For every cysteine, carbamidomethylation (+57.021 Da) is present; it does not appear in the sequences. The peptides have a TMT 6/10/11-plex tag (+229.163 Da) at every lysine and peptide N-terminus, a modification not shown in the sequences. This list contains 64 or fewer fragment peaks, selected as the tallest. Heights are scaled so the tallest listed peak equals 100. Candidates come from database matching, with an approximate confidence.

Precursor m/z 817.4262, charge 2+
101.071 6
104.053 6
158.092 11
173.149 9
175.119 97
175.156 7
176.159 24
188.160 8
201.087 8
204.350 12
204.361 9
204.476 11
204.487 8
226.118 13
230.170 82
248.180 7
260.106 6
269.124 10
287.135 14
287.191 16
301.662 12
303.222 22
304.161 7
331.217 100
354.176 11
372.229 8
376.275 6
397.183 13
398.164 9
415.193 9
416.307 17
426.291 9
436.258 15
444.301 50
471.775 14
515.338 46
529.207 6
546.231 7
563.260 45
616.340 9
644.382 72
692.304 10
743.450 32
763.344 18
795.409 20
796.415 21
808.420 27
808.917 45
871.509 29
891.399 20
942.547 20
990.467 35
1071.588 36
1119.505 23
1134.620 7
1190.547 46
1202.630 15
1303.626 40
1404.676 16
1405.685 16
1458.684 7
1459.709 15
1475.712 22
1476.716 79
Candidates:
1. TIAEVQAEMQER	confident, 99%
Calculated mass: 1632.8344 Da
Explained intensity: 70%
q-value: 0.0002
Protein: Polysaccharide export protein (DQK91_20355, A0A6P1ZE79)
Measured neutral mass: 1632.838 Da
Order taken from the database: none
Peaks accounted for: immonium Q = 101.071 | immonium M = 104.053 | y1-NH3 = 158.092 | y1 = 175.119 | int(AE) = 201.087 | intact tag = 230.170 | int(MQ) = 260.106 | y2-NH3 = 287.135 | a1 = 303.222 | y2 = 304.161 | b1 = 331.217 | y3-NH3 = 415.193 | a2 = 416.307 | b2-H2O = 426.291 | b2 = 444.301 | b3 = 515.338 | y4-NH3 = 546.231 | y4 = 563.260 | b4 = 644.382 | y5 = 692.304 | b5 = 743.450 | y6 = 763.344 | precursor-H2O++ = 808.420 | precursor-NH3++ = 808.917 | b6 = 871.509 | y7 = 891.399 | b7 = 942.547 | y8 = 990.467 | b8 = 1071.588 | y9 = 1119.505 | y10 = 1190.547 | b9 = 1202.630 | y11 = 1303.626

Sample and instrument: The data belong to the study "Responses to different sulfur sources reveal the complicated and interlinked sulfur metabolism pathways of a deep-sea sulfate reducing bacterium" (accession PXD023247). In terms of species, the sample is from Oceanidesulfovibrio marinus. Recorded for this sample: run type: fraction series; strain: CS1; material: cells. The peptides result from digestion with trypsin. Peptides were fragmented with HCD and the spectra were recorded on Q Exactive Plus.